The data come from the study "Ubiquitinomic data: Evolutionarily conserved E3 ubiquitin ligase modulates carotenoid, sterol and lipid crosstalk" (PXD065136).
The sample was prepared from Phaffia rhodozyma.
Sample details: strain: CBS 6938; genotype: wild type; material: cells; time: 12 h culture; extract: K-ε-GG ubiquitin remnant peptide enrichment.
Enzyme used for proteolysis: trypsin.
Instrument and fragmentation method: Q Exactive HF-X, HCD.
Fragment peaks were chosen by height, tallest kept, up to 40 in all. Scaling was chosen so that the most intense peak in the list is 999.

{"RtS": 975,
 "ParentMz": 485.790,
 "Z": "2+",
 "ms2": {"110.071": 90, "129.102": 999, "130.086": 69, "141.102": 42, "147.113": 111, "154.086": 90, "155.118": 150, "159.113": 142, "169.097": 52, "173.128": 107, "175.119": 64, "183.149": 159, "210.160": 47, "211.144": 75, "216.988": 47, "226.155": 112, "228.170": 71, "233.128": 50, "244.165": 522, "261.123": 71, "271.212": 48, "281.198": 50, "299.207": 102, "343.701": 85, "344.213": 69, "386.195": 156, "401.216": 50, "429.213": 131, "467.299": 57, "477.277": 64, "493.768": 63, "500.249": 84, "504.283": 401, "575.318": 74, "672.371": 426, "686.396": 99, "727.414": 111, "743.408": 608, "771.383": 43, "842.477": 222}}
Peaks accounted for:
m/z 147.113: y1
m/z 244.165: y2
m/z 504.283: y4
m/z 575.318: y5
m/z 672.371: y6
m/z 743.408: y7
m/z 842.477: y8
m/z 228.170: b2
m/z 299.207: b3
m/z 467.299: b5
m/z 727.414: b7
m/z 129.102: y1-H2O
m/z 130.086: y1-NH3
m/z 226.155: y2-H2O
m/z 210.160: b2-H2O
m/z 211.144: b2-NH3
m/z 281.198: b3-H2O
m/z 271.212: a3
m/z 477.277: parent-NH3²⁺
m/z 141.102: int AP-CO
m/z 169.097: int AP
m/z 233.128: int PY-CO
m/z 261.123: int PY
m/z 429.213: int PAPY
Match: KVAPAPYPK, probability 99%
Molecular formula: C47H75N11O11
Backbone bonds with an ion: 7 of 8
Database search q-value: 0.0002
Precursor neutral mass: 969.565 Da